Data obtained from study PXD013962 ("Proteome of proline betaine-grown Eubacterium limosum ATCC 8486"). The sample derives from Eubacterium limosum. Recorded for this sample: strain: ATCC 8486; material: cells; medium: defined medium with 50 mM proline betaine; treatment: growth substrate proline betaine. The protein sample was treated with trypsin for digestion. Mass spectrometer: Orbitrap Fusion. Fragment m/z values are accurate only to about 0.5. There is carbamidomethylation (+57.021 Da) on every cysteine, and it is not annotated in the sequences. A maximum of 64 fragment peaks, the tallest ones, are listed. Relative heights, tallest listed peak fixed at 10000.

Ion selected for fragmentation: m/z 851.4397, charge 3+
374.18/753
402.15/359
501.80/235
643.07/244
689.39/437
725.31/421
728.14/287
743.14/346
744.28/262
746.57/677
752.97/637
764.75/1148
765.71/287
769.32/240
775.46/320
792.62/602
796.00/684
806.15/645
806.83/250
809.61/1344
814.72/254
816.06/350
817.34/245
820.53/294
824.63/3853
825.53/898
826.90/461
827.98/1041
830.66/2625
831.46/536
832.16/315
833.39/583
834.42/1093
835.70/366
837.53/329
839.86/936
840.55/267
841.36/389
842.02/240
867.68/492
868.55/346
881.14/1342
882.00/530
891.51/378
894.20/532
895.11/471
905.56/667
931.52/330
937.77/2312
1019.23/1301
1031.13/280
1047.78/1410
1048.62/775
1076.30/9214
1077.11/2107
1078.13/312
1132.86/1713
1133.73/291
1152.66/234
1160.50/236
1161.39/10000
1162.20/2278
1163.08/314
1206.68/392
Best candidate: ACGLGGYLLGVNPFNQPGVEAYKK
Estimated confidence: 0.99
Not ruled out: -
Molecular formula: C116H178N30O33S; Theoretical neutral mass: 2551.2893 Da; Mass error: +3.1 ppm; Share of listed intensity explained: 57%; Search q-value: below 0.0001; Residues the ladder does not order: P13-Q16, P17-K24
Ion assignments:
b4: 402.15
y12++: 689.39
y13++: 746.57
b8: 792.62
y14++: 796.00
y15++: 824.63
y23+++: 827.98
y16++: 881.14
y8: 891.51
b9: 905.56
y17++: 937.77
y18++: 1019.23
y19++: 1047.78
y20++: 1076.30
y21++: 1132.86
y22++: 1161.39